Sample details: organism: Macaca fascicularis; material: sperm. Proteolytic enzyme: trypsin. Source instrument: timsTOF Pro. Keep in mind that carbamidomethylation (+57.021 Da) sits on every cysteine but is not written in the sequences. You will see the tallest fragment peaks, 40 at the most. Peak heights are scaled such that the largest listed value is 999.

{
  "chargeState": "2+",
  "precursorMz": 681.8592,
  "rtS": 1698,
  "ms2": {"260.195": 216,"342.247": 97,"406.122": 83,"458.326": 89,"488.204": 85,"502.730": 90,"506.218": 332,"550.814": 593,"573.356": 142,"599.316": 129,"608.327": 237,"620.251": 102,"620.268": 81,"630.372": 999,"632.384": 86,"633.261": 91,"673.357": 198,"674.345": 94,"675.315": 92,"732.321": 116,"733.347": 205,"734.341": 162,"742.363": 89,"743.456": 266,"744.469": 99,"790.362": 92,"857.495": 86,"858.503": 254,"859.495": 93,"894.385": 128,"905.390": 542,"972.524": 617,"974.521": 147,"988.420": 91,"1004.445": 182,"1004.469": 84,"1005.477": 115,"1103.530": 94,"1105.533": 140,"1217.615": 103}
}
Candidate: FDKDNIGDVVIK [0.99]
Mods: none; Formula: C61H99N15O20; Calculated mass: 1361.7191 Da; Explained intensity: 69%; Backbone bonds with an ion: 10 of 11; Order taken from the database: I11-K12
Fragment assignments:
ion	m/z
y2	260.195
y4	458.326
y5	573.356
y6	630.372
y7	743.456
y8	857.495
y9	972.524
y10++	550.814
y11++	608.327
b4	506.218
b5	620.268
b6	733.347
b7	790.362
b8	905.390
b9	1004.469
b9++	502.730
b10	1103.530
y11-H2O++	599.316
b4-H2O	488.204
precursor-NH3++	673.357